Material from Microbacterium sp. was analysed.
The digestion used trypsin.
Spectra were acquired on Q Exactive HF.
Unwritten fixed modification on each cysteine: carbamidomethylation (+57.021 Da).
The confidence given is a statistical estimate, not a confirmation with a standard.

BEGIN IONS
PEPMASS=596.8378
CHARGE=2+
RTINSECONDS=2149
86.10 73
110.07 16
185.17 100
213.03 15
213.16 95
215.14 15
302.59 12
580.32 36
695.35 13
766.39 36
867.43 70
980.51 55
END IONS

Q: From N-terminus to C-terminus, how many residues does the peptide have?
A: Residues: 11.

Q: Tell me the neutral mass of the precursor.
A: The value is 1191.661 Da, the product of (m/z − 1.00728) and 2.

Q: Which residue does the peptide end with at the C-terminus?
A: K (lysine).

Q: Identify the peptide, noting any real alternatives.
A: LVITADGGYRK 0.99

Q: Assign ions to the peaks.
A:
mz,ion
185.17,a2
213.16,b2
86.10,Imm-L/I
867.43,y8
980.51,y9
766.39,y7
580.32,y5
215.14,IT internal
695.35,y6

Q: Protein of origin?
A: Acetyl-coenzyme A synthetase (acsA, A0A4Y4B1X9, Microbacterium maritypicum), residues 184 to 194; it is shared, with other genes numbering 1.

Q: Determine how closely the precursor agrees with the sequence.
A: The computed m/z is 596.8379; the error is therefore -0.1 ppm.

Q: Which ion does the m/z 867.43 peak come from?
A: The m/z 867.43 peak is y8, meaning the last 8 residues (TADGGYRK), charge 1+.

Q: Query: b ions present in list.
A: b2.